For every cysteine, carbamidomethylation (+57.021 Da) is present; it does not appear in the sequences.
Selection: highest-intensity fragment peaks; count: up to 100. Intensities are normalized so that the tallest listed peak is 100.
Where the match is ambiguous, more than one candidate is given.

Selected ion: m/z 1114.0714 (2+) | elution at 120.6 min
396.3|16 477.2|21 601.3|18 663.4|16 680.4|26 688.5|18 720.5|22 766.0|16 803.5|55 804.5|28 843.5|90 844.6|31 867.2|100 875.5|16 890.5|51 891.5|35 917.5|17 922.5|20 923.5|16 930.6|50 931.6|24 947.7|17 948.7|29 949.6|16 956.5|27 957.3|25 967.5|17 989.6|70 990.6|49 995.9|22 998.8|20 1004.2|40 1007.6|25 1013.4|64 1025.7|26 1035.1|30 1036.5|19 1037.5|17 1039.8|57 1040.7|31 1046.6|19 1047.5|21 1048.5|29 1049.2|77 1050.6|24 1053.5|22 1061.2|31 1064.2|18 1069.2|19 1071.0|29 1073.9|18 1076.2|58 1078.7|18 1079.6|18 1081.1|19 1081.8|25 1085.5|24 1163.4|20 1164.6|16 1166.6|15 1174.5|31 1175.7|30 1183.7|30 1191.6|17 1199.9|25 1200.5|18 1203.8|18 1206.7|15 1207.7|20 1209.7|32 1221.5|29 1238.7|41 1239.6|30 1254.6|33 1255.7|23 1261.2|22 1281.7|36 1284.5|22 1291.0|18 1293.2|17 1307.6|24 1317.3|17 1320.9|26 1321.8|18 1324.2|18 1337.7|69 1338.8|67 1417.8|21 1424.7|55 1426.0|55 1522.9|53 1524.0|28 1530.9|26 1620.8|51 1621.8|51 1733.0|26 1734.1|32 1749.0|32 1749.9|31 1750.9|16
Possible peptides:
* DESYPIGKVGQYSPVGAYLAI - very high, 99%
Modifications: none
Chemical formula: C103H155N23O32
Precursor error: +3.3 ppm
Matched intensity: 33%
Source protein: Pyruvate carboxylase (pyr1, Q9UUE1)
Protein's organism: Schizosaccharomyces pombe
Order not shown by the fragments: D1-S3, P5-I6, G7-V9, Y12-S13, P14-V15, G16-A17, Y18-I21
Fragment assignments: 477.2 -> b4-H2O; 688.5 -> y7-H2O; 803.5 -> y8; 804.5 -> y8 iso1; 867.2 -> y17²⁺; 890.5 -> b8 or y9; 948.7 -> y18²⁺; 989.6 -> b9; 990.6 -> b9 iso1; 1046.6 -> b10; 1053.5 -> y10; 1174.5 -> b11; 1238.7 -> y12; 1239.6 -> y12 iso1; 1337.7 -> y13 or b12; 1424.7 -> b13; 1522.9 -> y15; 1524.0 -> y15 iso1; 1620.8 -> b15; 1621.8 -> b15 iso1; 1733.0 -> y17; 1734.1 -> y17 iso1; 1749.0 -> b17; 1749.9 -> b17 iso1

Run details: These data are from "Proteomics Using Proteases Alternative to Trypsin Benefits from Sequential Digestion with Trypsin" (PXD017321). The sample analysed here came from Schizosaccharomyces pombe OY26. Conditions of this sample: strain: oy26; material: whole cell lysate; extract: in-gel digest with AspN. Cleaved with Asp-N. Instrument: LTQ Orbitrap Elite; fragmentation: CID. Expect fragment mass errors of up to 0.5 m/z.